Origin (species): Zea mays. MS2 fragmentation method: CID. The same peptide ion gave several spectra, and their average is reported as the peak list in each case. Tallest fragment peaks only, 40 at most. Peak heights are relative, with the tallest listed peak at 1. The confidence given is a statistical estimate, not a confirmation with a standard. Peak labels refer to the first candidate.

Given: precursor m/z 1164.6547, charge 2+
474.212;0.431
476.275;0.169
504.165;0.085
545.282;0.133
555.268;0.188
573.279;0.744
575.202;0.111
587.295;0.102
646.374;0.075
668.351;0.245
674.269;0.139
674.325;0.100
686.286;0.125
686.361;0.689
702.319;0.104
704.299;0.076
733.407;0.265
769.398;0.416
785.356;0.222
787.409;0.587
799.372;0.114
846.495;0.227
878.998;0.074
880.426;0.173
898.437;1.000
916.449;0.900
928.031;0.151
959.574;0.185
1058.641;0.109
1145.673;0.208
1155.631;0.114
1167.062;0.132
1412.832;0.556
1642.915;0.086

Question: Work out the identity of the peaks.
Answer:
476.275,y4
646.374,y6
733.407,y7
846.495,y8
959.574,y9
1058.641,y10
1145.673,y11
1412.832,y14
1642.915,y16
928.031,y18++
474.212,b5
573.279,b6
686.361,b7
787.409,b8
916.449,b9
555.268,b6-H2O
668.351,b7-H2O
769.398,b8-H2O
898.437,b9-H2O
545.282,a6
1155.631,precursor-H2O++

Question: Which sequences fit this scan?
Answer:
* SASDIVLTEPGLSVIISAVLTSR: near certain, 99%

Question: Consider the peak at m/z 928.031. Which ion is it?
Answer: The peak at m/z 928.031 comes from y18++, that is, the last 18 residues (VLTEPGLSVIISAVLTSR), charge 2+.

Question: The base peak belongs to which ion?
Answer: The ion b9-H2O accounts for m/z 898.437: the first 9 residues (SASDIVLTE), charge 1+ after loss of water.